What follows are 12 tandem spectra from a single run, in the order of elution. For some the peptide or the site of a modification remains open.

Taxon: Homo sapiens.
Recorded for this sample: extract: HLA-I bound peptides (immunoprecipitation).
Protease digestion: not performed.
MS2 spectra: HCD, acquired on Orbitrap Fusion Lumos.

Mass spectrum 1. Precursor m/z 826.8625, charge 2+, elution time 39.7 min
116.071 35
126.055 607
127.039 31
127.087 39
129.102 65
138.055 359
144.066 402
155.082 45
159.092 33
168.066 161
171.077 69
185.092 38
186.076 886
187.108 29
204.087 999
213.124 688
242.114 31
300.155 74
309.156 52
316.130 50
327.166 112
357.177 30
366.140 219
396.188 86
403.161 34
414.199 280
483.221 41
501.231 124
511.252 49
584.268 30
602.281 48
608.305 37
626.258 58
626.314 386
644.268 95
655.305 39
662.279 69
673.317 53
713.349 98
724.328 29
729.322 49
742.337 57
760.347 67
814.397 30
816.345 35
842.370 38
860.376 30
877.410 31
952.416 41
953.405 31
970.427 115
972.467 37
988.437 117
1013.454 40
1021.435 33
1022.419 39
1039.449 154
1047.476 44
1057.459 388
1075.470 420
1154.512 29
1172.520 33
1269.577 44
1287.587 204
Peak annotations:
* 116.071 = y1
* 213.124 = y2
* 327.166 = y3
* 300.155 = b3
* 414.199 = b4
* 511.252 = b5
* 309.156 = y3-H2O
* 396.188 = b4-H2O
Sequence: GELNPSNTDSSHSNPP (confidence 0.45)

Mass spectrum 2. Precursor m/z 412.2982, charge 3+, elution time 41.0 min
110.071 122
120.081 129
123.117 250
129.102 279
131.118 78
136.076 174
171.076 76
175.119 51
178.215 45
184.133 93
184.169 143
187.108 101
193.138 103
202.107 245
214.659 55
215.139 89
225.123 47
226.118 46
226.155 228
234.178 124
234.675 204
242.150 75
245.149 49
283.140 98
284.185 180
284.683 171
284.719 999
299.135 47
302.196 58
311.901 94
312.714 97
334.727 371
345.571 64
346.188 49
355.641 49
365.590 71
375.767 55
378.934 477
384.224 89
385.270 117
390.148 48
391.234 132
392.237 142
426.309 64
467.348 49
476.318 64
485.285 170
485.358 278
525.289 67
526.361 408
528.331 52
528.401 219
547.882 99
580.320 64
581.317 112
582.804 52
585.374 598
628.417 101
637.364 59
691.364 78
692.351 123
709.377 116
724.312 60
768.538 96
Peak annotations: -
Sequence: unknown

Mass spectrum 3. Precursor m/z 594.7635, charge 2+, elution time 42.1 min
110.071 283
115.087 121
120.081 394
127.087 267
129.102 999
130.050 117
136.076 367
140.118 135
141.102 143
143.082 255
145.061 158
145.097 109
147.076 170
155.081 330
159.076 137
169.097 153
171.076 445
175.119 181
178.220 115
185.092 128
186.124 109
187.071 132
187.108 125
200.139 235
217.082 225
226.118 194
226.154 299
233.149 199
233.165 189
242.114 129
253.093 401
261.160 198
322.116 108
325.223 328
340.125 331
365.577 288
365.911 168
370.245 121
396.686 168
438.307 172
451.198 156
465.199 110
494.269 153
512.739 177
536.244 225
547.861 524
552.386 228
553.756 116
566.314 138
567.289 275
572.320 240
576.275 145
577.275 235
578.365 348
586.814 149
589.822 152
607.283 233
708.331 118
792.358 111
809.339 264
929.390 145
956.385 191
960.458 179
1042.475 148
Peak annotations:
* 233.149 = y2
* 253.093 = b2
* 340.125 = b3
* 536.244 = b5
* 607.283 = b6
* 809.339 = b8
* 956.385 = b9
* 322.116 = b3-H2O
* 110.071 = Imm-H
Sequence: DHSPVASDM[Oxidation]TL (confidence 0.90)
Calculated monoisotopic mass: 1187.5129 Da
Matched intensity: 16%
Bond coverage: 6 of 10
Stretches of unproven order: D1-H2, P4-V5, S7-D8, T10-L11

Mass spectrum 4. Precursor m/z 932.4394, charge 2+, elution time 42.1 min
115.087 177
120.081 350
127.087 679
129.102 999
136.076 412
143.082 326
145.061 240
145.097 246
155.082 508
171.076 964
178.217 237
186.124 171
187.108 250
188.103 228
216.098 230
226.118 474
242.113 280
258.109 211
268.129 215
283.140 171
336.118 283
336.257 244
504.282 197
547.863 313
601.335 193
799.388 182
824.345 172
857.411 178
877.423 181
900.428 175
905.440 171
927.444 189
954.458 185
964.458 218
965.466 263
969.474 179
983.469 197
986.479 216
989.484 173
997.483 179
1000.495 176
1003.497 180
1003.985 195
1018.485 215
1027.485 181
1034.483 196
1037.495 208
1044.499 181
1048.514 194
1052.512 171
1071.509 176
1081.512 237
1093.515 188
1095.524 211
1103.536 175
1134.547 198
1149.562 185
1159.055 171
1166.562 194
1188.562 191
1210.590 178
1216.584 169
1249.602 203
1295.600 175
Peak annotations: -
Sequence: unassigned

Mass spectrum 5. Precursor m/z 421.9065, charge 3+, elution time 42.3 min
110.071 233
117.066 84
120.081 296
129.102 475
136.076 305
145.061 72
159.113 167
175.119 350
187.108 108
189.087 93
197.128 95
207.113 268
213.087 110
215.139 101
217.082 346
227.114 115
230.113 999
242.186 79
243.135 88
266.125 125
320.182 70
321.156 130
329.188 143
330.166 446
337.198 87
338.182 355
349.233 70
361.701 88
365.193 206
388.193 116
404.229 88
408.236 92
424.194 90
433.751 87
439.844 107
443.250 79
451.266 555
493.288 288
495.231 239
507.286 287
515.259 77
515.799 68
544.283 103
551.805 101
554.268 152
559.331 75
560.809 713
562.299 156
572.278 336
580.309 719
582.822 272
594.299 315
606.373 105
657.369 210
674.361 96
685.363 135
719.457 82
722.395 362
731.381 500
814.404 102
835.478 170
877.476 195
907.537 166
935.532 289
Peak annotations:
* 230.113 = y2
* 424.194 = y4
* 495.231 = y5
* 594.299 = y6
* 722.395 = y7
* 361.701 = y7++
* 835.478 = y8
* 582.822 = y11++
* 187.108 = b2
* 213.087 = y2-NH3
* 159.113 = a2
* 266.125 = internal AGH
* 330.166 = internal SEL
* 365.193 = internal VAGH
* 443.250 = internal SELI
* 110.071 = Imm-H
Sequence: VSELIKVAGHPN (confidence 0.99)
Calculated monoisotopic mass: 1262.6983 Da
Matched intensity: 29%
Bond coverage: 8 of 11
Stretches of unproven order: E3-L4, G9-H10, P11-N12

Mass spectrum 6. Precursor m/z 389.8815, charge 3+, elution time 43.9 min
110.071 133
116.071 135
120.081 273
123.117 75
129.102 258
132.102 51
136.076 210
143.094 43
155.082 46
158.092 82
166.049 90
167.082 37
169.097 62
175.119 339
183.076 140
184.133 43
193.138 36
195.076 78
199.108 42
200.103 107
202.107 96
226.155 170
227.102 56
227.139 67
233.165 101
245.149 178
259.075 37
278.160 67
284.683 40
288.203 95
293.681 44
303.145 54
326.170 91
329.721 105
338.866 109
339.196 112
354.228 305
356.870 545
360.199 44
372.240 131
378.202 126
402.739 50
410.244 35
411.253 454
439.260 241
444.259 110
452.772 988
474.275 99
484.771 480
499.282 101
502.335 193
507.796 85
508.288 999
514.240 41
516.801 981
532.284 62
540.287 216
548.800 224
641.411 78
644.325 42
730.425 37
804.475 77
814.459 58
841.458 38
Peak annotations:
* 175.119 = y1
* 288.203 = y2
* 502.335 = y4
* 329.721 = y5++
* 411.253 = y6++
* 484.771 = y7++
* 548.800 = y8++
* 200.103 = b2
* 158.092 = y1-NH3
* 641.411 = y5-NH3
* 804.475 = y6-NH3
* 402.739 = y6-NH3++
* 452.772 = y7-CH4SO++
* 516.801 = y8-CH4SO++
* 540.287 = y8-NH3++
* 183.076 = b2-NH3
* 136.076 = Imm-Y
Sequence: AQM[Oxidation]YRLTLR (confidence 0.99)
Calculated monoisotopic mass: 1166.6230 Da
Matched intensity: 46%
Bond coverage: 7 of 8
Stretches of unproven order: L6-T7

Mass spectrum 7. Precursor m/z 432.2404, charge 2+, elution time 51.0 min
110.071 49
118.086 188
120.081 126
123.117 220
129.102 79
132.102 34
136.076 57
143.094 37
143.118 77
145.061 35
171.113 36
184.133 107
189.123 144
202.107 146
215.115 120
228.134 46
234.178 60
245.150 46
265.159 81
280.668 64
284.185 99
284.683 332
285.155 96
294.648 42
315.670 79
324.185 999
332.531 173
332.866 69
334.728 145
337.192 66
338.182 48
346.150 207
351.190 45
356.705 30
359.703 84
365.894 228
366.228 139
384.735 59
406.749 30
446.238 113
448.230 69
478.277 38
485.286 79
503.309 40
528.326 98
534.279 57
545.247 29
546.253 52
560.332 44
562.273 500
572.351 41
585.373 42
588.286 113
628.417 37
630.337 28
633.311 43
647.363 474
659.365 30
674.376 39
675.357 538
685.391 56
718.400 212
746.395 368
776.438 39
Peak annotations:
* 118.086 = y1
* 189.123 = y2
* 572.351 = y5
* 776.438 = y7
* 145.061 = b2
* 448.230 = b4
* 562.273 = b5
* 675.357 = b6
* 338.182 = b6++
* 746.395 = b7
* 171.113 = y2-H2O
* 545.247 = b5-NH3
* 534.279 = a5
* 647.363 = a6
* 718.400 = a7
* 120.081 = Imm-F
Sequence: SGFRNIAV (confidence 0.98)
Calculated monoisotopic mass: 862.4661 Da
Matched intensity: 37%
Bond coverage: 7 of 7
Stretches of unproven order: none

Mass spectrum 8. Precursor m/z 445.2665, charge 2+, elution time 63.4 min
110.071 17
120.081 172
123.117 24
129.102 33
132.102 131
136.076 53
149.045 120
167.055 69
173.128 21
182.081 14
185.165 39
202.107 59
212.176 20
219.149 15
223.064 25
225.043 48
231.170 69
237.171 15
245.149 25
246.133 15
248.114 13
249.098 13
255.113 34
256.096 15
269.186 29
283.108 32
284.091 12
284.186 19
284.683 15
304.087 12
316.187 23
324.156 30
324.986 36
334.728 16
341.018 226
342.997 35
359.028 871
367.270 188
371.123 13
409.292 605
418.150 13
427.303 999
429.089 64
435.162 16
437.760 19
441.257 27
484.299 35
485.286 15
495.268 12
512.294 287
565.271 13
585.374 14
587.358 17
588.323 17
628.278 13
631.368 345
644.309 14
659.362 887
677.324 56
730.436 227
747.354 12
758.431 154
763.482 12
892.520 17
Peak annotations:
* 132.102 = y1
* 231.170 = y2
* 441.257 = b5
* 512.294 = b6
* 659.362 = b7
* 758.431 = b8
* 495.268 = b6-NH3
* 484.299 = a6
* 631.368 = a7
* 730.436 = a8
* 120.081 = Imm-F
Sequence: ARAAAAFVL (confidence 0.80)

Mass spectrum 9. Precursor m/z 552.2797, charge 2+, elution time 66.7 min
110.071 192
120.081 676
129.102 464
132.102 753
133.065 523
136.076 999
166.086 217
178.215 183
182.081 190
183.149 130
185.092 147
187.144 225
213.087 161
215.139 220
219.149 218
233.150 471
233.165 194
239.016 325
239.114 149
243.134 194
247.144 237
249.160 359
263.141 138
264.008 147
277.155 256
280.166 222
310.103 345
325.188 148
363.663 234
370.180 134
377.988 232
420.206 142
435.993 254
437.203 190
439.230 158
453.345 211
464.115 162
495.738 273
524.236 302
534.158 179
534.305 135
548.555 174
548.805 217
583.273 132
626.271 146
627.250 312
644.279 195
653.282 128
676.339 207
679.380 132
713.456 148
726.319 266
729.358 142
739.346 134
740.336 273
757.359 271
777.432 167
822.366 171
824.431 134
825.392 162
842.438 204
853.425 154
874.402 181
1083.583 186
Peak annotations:
* 132.102 = y1
* 777.432 = y6
* 213.087 = b2
* 726.319 = b6
* 363.663 = b6++
* 825.392 = b7
* 310.103 = b3-NH3
* 185.092 = a2
* 110.071 = Imm-H
* 120.081 = Imm-F
* 136.076 = Imm-Y
Sequence: PDNVHYVFL (confidence 0.45)

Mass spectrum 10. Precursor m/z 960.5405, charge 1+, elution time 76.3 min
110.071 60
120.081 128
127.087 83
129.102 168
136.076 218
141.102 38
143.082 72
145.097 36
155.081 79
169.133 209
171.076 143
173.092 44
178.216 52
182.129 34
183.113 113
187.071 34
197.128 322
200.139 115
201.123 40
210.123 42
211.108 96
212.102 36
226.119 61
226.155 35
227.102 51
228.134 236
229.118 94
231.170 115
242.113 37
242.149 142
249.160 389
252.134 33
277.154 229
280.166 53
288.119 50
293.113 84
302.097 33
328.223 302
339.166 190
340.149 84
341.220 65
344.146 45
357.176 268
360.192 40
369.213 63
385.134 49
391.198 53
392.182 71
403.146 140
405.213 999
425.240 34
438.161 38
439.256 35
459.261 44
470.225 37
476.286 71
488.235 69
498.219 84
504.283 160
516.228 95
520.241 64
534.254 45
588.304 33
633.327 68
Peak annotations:
* 231.170 = y2
* 328.223 = y3
* 277.154 = b2
* 405.213 = b3
* 504.283 = b4
* 633.327 = b5
* 439.256 = y4-H2O
* 249.160 = a2
* 476.286 = a4
* 339.166 = internal QVE-H2O
* 341.220 = internal IQV
* 357.176 = internal QVE
* 425.240 = internal VEPV
* 136.076 = Imm-Y
Sequence: YIQVEPVL (confidence 0.85)
Calculated monoisotopic mass: 959.5328 Da
Matched intensity: 45%
Bond coverage: 5 of 7
Stretches of unproven order: Y1-I2, V7-L8

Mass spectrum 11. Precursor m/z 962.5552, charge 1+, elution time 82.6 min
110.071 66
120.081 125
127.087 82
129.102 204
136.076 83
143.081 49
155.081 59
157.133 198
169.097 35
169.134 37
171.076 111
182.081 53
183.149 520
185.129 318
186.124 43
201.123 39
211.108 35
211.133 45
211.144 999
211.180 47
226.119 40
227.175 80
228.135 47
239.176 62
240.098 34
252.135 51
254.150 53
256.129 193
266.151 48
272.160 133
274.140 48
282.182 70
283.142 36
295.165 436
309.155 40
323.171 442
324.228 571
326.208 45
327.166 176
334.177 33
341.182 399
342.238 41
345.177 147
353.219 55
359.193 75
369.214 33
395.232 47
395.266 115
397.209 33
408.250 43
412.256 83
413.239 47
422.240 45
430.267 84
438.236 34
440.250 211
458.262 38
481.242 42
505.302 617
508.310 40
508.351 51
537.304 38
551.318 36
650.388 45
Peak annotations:
* 182.081 = y1
* 295.165 = y2
* 408.250 = y3
* 505.302 = y4
* 185.129 = b2
* 272.160 = b3
* 359.193 = b4
* 458.262 = b5
* 341.182 = b4-H2O
* 440.250 = b5-H2O
* 537.304 = b6-H2O
* 650.388 = b7-H2O
* 157.133 = a2
* 430.267 = a5
* 256.129 = internal SSV-H2O
* 274.140 = internal SSV
* 324.228 = internal PLL
* 136.076 = Imm-Y
Sequence: AISSVPLLY (confidence 0.95)
Calculated monoisotopic mass: 961.5484 Da
Matched intensity: 44%
Bond coverage: 7 of 8
Stretches of unproven order: A1-I2

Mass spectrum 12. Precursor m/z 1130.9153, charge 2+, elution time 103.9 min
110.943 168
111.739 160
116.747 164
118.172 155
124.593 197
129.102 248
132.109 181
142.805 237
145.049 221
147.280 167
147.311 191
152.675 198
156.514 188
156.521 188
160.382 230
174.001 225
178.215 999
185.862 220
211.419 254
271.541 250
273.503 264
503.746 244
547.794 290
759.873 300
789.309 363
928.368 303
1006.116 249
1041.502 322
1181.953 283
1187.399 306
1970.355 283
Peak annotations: -
Sequence: unknown